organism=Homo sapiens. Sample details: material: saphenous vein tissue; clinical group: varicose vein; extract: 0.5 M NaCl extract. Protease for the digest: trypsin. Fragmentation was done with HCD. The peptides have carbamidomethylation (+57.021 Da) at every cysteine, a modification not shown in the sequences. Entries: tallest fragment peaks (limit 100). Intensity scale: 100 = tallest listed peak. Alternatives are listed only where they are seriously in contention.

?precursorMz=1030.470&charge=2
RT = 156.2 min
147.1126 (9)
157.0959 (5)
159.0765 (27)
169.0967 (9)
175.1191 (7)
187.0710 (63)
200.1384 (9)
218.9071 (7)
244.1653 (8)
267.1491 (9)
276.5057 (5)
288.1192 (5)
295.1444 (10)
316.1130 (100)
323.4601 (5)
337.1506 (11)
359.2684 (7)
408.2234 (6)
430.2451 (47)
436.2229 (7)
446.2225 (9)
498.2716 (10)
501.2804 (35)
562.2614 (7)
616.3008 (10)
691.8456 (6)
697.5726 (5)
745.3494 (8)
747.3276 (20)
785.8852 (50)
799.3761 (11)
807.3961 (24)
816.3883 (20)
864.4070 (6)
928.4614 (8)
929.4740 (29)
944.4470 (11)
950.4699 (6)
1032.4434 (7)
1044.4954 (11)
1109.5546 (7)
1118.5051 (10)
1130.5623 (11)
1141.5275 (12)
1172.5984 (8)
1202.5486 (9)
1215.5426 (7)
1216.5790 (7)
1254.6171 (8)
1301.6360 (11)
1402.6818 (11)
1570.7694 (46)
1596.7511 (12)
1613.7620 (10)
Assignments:
ion	m/z
y1+	147.1126
int. AED	316.1130
y3+	430.2451
y4+	501.2804
y5+	616.3008
y6+	745.3494
y14++	785.8852
y7+	816.3883
y8+	929.4740
y9+	1044.4954
y10+	1172.5984
y11+	1301.6360
y12+	1402.6818
y14+	1570.7694
Proposed sequence: [Carbamyl]-DAEMPATEKDLAEDAPWK
Match probability: 0.99
Calculated monoisotopic mass: 2058.9204 Da; Explained intensity: 48%; Protein: Filamin-A (FLNA, P21333); Protein positions: 25-42; Precursor neutral mass: 2058.925 Da